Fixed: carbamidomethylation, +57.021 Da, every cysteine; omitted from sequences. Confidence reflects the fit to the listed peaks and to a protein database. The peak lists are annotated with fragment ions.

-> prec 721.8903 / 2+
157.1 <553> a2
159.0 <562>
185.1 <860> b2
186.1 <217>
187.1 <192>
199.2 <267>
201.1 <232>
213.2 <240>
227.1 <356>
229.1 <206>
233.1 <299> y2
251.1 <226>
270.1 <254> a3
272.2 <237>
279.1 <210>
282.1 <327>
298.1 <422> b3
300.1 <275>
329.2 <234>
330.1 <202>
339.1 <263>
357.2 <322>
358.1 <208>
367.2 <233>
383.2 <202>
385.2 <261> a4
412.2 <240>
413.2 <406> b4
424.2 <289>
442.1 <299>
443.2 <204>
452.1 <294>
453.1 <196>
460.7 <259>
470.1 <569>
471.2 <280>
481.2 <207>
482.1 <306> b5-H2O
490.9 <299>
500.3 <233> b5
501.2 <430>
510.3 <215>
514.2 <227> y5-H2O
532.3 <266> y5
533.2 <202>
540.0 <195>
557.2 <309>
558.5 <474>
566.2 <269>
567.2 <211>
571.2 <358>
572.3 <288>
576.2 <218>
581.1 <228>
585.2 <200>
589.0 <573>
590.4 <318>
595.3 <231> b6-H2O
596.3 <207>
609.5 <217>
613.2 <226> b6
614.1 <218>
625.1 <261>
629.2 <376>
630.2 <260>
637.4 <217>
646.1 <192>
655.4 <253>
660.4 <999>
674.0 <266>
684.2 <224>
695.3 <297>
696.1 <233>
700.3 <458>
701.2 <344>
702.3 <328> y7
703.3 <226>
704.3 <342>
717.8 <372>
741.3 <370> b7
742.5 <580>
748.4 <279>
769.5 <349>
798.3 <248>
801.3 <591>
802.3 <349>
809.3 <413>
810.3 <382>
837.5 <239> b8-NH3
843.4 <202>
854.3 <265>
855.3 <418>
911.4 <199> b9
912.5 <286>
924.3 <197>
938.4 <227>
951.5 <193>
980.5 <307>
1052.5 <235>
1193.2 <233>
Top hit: ALLDSLQLGPDSLT (prob. 99%)
Modified residues: none; Elemental formula: C63H107N15O23; Calculated monoisotopic mass: 1441.7664 Da; Bond coverage: 8 of 13; Protein's organism: Homo sapiens; Specificity: one end was not made by the enzyme; Order taken from the database: A1-L2, L8-G9, P10-S12, L13-T14

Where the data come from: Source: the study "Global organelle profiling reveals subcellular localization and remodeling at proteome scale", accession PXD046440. Species in the dataset: Homo sapiens and Human coronavirus OC43. Recorded for this sample: strain: HEK293; material: cells. Digestion protease: trypsin. Instrument used: Orbitrap Fusion Lumos. Fragmentation used: HCD. Fragment masses are of low resolution, good to about 0.5 m/z.